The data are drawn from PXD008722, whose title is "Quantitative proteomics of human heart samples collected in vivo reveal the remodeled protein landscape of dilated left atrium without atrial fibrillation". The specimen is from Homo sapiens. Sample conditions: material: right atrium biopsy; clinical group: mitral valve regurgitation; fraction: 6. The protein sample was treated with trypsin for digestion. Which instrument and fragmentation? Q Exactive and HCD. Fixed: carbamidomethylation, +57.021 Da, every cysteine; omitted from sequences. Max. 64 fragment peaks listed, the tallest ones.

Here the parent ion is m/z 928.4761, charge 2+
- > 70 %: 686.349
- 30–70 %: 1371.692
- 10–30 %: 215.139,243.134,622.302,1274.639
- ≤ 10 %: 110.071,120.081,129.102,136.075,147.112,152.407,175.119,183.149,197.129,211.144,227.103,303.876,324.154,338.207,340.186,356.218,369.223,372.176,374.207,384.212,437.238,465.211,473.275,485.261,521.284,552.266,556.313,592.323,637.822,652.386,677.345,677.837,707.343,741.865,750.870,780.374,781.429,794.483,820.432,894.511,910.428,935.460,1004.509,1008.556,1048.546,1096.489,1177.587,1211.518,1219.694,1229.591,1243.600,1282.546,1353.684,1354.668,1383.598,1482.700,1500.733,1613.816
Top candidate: EILEPPEIDLDASMRK
Confidence: 99%
Chemical formula: C80H134N20O28S | Error: -1.1 ppm | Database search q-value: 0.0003 | Protein match: Titin (TTN, Q8WZ42) | Organism: Homo sapiens | Neutral mass: 1854.938 Da
Fragment assignments:
147.112 y1
521.284 y4
592.323 y5
707.343 y6
820.432 y7
935.460 y8
1048.546 y9
1177.587 y10
1274.639 y11
637.822 y11++
1371.692 y12
686.349 y12++
1500.733 y13
750.870 y13++
1613.816 y14
243.134 b2
356.218 b3
485.261 b4
129.102 y1-H2O
1353.684 y12-H2O
1354.668 y12-NH3
677.345 y12-H2O++
677.837 y12-NH3++
741.865 y13-H2O++
338.207 b3-H2O
215.139 a2
227.103 internal-EP
324.154 internal-EPP
340.186 internal-LEP
437.238 internal-LEPP
552.266 internal-PPEID